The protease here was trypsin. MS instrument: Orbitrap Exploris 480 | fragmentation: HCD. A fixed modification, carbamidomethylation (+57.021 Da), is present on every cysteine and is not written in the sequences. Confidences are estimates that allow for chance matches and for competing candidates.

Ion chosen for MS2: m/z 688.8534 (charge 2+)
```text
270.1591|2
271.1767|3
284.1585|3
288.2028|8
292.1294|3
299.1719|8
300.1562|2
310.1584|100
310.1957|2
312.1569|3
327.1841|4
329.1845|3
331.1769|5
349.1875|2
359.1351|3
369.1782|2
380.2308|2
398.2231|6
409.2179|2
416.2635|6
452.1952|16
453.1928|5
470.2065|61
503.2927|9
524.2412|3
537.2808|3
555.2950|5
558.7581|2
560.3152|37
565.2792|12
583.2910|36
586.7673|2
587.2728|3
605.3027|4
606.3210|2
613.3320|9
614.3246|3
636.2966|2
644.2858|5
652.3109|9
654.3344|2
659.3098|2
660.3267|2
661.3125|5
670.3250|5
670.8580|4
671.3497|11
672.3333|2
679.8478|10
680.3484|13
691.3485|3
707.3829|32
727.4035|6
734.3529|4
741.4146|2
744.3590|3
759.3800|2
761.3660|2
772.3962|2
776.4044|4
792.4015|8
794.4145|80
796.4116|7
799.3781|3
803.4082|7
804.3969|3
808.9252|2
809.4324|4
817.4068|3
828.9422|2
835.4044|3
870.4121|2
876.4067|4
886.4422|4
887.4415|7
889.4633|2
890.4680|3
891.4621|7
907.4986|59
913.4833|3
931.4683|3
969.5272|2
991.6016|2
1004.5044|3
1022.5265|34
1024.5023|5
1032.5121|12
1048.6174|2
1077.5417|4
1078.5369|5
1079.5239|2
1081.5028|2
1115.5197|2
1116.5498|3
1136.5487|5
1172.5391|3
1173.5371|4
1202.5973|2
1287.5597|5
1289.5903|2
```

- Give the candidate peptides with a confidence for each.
  K(bio)DISFGSQIR
Probability: 0.90
Next best: -

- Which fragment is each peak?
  [(288.2028, "y2 +IR"), (416.2635, "y3 +Q"), (503.2927, "y4 +S"), (560.3152, "y5 +G"), (707.3829, "y6 +F"), (794.4145, "y7 +S"), (907.4986, "y8 +I"), (1022.5265, "y9 +D"), (470.2065, "b2 +K(bio)D"), (583.2910, "b3 +I"), (670.3250, "b4 +S"), (1202.5973, "b9"), (271.1767, "y2-NH3"), (776.4044, "y7-H2O"), (890.4680, "y8-NH3"), (452.1952, "b2-H2O"), (565.2792, "b3-H2O"), (652.3109, "b4-H2O"), (799.3781, "b5-H2O"), (327.1841, "a1"), (555.2950, "a3"), (679.8478, "prec-H2O++"), (292.1294, "int SFG"), (329.1845, "int SQI"), (680.3484, "prec-H2O++ isotope")]

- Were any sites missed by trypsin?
  No site was missed.

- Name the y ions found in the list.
  y2, y3, y4, y5, y6, y7, y8 and y9.

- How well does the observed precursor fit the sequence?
  Referenced to the computed m/z of 688.8532, the error is +0.3 ppm.